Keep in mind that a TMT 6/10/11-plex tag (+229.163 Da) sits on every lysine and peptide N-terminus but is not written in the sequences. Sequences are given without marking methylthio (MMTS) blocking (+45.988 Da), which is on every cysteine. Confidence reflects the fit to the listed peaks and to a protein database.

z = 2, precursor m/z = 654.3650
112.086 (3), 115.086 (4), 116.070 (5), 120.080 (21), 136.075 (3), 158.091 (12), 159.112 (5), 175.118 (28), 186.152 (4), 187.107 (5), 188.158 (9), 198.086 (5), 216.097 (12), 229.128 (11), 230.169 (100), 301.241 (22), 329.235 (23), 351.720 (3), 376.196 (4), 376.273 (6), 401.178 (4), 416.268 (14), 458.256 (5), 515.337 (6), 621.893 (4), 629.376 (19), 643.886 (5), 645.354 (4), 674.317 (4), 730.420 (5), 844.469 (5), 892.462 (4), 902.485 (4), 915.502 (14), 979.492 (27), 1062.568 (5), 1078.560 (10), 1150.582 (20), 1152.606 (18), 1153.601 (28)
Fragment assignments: {"175.118": "y_1+", "892.462": "y_8+", "979.492": "y_9+", "329.235": "b_1+", "416.268": "b_2+", "515.337": "b_3+", "629.376": "b_4+", "730.420": "b_5+", "844.469": "b_6+", "915.502": "b_7+", "1062.568": "b_8+", "158.091": "y_1-NH3+", "229.128": "y_2-NH3+", "376.196": "y_3-NH3+", "301.241": "a_1+", "645.354": "p-H2O++", "159.112": "int SV-CO", "187.107": "int SV", "198.086": "int NT-H2O", "216.097": "int NT", "401.178": "int NTNA", "112.086": "imm R-NH3", "120.080": "imm F", "230.169": "cleaved tag"}
Proposed peptide: VSVNTNAFAR [firm, 99%]
PTMs: only the fixed ones
Molecular formula: C54[13C]4H95N16[15N]O17
Calculated mass: 1306.7196 Da
Precursor error: -3.2 ppm
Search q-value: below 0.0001
Order not shown by the fragments: none

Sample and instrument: Species listed for the study: Mus musculus and Rattus norvegicus. The enzyme used for digestion was trypsin. MS instrument: Q Exactive HF.